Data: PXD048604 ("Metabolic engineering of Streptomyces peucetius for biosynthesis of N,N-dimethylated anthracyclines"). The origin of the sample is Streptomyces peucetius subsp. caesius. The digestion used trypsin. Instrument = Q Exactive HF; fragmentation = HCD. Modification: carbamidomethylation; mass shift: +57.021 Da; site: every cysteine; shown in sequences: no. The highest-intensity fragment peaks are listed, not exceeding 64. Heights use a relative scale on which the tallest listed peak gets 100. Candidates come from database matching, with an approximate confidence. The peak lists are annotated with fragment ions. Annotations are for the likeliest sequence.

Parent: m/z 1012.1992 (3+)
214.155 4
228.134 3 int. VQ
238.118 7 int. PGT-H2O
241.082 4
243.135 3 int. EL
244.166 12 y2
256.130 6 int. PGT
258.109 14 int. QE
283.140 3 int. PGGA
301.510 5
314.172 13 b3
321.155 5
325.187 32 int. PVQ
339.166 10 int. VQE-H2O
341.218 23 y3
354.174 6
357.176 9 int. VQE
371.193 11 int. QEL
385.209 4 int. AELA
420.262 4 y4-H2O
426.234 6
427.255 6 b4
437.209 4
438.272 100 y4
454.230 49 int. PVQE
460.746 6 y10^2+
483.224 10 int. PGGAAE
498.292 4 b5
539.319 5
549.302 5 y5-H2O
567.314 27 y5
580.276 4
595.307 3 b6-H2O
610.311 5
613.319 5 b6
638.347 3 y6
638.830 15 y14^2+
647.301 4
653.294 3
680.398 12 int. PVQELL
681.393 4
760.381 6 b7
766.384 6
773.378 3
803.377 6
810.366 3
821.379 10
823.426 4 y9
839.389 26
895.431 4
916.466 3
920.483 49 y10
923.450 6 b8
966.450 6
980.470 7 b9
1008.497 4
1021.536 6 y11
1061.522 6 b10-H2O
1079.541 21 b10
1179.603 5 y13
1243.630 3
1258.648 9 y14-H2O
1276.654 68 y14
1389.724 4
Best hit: LAELADFYGVPVQELLPGTTPGGAAEPPPK
Confidence in the match: confident, 99%
Elemental formula: C140H216N32O43 | Calculated mass: 3033.5699 Da | Backbone bonds with an ion: 18 of 29 | Taxon: Streptomyces peucetius | Residues whose order the peaks leave open: L1-E3, P11-L16, G18-T19, G22-A24, P29-K30